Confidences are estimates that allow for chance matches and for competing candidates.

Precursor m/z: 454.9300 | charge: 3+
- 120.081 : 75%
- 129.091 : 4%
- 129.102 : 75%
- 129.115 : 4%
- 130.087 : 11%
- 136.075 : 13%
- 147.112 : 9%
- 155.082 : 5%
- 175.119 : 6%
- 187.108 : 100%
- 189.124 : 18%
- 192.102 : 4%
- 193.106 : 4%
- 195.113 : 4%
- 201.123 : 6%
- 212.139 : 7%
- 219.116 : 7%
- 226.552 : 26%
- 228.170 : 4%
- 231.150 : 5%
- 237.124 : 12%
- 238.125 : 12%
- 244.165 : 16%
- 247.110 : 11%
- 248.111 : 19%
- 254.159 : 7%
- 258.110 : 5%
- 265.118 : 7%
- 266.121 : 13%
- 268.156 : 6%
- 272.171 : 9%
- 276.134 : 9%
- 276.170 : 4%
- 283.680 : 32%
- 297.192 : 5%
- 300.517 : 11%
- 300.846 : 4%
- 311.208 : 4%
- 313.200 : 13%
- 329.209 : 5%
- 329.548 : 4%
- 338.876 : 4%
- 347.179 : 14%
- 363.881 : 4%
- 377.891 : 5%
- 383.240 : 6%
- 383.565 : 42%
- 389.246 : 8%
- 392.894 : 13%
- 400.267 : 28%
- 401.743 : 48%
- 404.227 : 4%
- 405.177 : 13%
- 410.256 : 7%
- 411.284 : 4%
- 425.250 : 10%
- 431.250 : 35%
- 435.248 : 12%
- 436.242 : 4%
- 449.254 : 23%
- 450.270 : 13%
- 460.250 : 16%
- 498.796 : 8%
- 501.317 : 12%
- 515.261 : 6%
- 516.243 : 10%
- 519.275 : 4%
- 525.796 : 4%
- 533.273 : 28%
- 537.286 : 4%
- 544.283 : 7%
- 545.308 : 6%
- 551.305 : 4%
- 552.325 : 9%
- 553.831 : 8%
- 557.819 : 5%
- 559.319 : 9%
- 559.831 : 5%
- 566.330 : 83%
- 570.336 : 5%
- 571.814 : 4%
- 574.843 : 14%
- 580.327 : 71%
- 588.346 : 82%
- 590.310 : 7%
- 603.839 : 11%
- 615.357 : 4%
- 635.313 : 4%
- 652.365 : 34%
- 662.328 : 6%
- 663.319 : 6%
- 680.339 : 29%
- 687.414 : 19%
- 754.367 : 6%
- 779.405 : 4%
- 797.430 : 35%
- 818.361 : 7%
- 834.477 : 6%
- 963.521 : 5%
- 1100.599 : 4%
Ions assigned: 187.108 [y2 +PA] | 544.283 [y5 +PPY] | 797.430 [y7 +PR] | 525.796 [y9^2+ +PR] | 603.839 [y11^2+ +GV] | 313.200 [b3 +RGV] | 410.256 [b4 +P] | 283.680 [b5^2+ +R] | 401.743 [b7-NH3^2+] | 450.270 [b8-NH3^2+] | 498.796 [b9-NH3^2+] | 580.327 [b10-NH3^2+] | 129.115 [a1] | 449.254 [p-NH3^3+] | 136.075 [imm Y]
Assignment: RGVPRPRPPYPA - probable, 95%
PTMs: none | Molecular formula: C62H99N21O14 | Error: +0.1 ppm | Explained intensity: 26% | Bond coverage: 6 of 11 | Protein: NADH:ubiquinone oxidoreductase, NADH-binding (51 kD) subunit (Ferpe_0861, H9UBT2) | Position in protein: 335-346

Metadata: Organism(s): Fervidobacterium pennivorans DSM 9078. Sample conditions: strain: DSM 9078; genome: CP003260. Enzyme used for proteolysis: trypsin. Measured on Orbitrap Exploris 480.